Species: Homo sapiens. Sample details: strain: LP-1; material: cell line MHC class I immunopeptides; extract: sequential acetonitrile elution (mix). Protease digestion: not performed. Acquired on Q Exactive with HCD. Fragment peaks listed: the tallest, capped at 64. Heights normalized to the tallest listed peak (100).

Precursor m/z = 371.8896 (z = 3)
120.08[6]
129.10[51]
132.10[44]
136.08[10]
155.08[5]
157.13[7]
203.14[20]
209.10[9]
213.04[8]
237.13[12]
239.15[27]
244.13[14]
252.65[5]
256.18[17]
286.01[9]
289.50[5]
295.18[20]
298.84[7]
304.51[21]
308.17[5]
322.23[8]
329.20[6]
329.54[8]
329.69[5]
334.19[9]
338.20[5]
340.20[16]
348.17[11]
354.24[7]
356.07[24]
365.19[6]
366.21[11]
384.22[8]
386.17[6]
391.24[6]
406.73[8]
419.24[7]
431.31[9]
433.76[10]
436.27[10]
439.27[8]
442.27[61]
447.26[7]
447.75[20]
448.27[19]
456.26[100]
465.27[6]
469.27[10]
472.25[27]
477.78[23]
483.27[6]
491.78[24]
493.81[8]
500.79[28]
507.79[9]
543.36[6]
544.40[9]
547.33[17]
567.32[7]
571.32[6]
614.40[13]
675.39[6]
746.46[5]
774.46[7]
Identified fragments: b2-NH3(2+) at 120.08 | y1 at 132.10 | imm(Y) at 136.08 | y2 at 203.14 | int. HA at 209.10 | int. VH at 237.13 | b2-NH3 at 239.15 | b2 at 256.18 | int. VHA at 308.17 | b5-H2O(2+) at 329.20 | b5-NH3(2+) at 329.69 | b5(2+) at 338.20 | y3 at 340.20 | int. QVH at 365.19 | prec-NH3(3+) at 366.21 | a3 at 391.24 | b3 at 419.24 | y4 at 439.27 | b7-H2O(2+) at 447.26 | b7-NH3(2+) at 447.75 | int. RYK at 448.27 | b7(2+) at 456.26 | b8-NH3(2+) at 483.27 | b8(2+) at 491.78 | y8(2+) at 507.79 | b4 at 547.33 | y5 at 567.32 | b5 at 675.39 | a6 at 746.46 | b6 at 774.46
Leading candidate: VRYKQVHAL (prob. 99%)
Molecular formula: C51H84N16O12; Monoisotopic mass: 1112.6455 Da; Intensity explained: 49%; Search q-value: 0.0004; Protein match: DNA damage-regulated autophagy modulator protein 2 (DRAM2, Q6UX65); Organism: Homo sapiens; Measured neutral mass: 1112.647 Da; Order not fixed by the main ion series: none